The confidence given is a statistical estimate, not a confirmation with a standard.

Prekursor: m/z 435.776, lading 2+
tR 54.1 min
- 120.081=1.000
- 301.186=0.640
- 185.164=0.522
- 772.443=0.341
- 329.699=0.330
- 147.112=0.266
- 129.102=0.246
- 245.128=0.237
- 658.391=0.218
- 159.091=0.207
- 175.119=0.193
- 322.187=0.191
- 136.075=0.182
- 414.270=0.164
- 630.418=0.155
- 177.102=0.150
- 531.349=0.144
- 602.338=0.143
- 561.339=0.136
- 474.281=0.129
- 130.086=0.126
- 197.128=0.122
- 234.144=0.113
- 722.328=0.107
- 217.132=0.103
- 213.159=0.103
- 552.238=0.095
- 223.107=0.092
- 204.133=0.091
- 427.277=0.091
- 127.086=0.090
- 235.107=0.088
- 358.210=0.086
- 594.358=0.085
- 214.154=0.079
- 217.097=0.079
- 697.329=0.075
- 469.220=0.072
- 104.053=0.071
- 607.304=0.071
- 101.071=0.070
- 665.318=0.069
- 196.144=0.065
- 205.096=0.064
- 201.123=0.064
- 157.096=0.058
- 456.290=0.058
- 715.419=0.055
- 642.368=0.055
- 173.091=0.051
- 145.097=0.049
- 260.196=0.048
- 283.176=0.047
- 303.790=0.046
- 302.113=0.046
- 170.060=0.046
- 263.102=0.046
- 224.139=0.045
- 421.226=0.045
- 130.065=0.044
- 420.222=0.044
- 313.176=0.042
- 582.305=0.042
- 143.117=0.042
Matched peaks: 147.11 = y1 | 204.13 = y2 | 301.19 = y3 | 414.27 = y4 | 561.34 = y5 | 658.39 = y6 | 329.70 = y6++ | 213.16 = b2 | 129.10 = y1-H2O | 130.09 = y1-NH3 | 283.18 = y3-H2O | 185.16 = a2 | 217.13 = PF-CO internal | 245.13 = PF internal | 358.21 = IPF internal | 120.08 = F immonium
Peptide call: VIPFLPGK (0.99)
Modifications: none; Chemical formula: C44H71N9O9; Bonds covered: 6 of 7; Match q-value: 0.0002; Observed mass: 869.537 Da

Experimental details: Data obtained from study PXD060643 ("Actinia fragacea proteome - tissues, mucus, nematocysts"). The origin of the sample is Actinia fragacea. Experimental condition: material: nematocysts; extract: SDT buffer protein extract, trypsin digest. Digest: trypsin. Instrument for these spectra: Q Exactive HF.